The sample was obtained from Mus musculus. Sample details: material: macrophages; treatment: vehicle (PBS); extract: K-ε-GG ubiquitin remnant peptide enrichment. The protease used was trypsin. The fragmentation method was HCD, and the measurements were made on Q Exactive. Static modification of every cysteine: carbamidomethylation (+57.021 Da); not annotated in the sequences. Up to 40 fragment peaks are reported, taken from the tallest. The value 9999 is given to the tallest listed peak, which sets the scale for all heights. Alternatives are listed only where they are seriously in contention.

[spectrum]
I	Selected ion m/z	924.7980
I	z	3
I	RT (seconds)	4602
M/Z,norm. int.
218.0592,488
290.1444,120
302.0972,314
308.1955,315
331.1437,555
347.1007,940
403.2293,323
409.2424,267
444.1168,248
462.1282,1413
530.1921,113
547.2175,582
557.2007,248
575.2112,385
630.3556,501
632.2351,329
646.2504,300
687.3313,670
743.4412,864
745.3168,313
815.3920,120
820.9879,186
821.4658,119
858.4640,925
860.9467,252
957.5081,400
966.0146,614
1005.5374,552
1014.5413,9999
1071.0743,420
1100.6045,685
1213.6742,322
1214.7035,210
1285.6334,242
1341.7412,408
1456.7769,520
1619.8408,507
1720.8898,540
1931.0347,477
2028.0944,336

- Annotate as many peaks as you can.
  290.1444 [y2] | 403.2293 [y3] | 630.3556 [y5] | 743.4412 [y6] | 858.4640 [y7] | 1100.6045 [y8] | 1341.7412 [y10] | 1456.7769 [y11] | 1619.8408 [y12] | 1720.8898 [y13] | 860.9467 [y13(2+)] | 1931.0347 [y15] | 966.0146 [y15(2+)] | 2028.0944 [y16] | 1014.5413 [y16(2+)] | 1071.0743 [y17(2+)] | 331.1437 [b3] | 632.2351 [b6] | 745.3168 [b7] | 957.5081 [y15-NH3(2+)] | 1005.5374 [y16-H2O(2+)] | 218.0592 [internal CG] | 302.0972 [internal GED] | 308.1955 [internal LPP] | 347.1007 [internal CGE] | 409.2424 [internal PPLT] | 462.1282 [internal CGED] | 687.3313 [internal PPLTYD]

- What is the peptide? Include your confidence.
  #1 AVCGEDLPPLTYDQLK[GG]DLNLLDR, confident, 99%

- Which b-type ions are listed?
  b3, b6 and b7.

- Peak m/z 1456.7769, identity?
  Ion: y11. m/z: 1456.7769. Corresponds to the last 11 residues (DQLKDLNLLDR), charge 1+.

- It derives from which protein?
  Lanosterol 14-alpha demethylase (Cyp51a1, Q8K0C4), residues 343 to 365.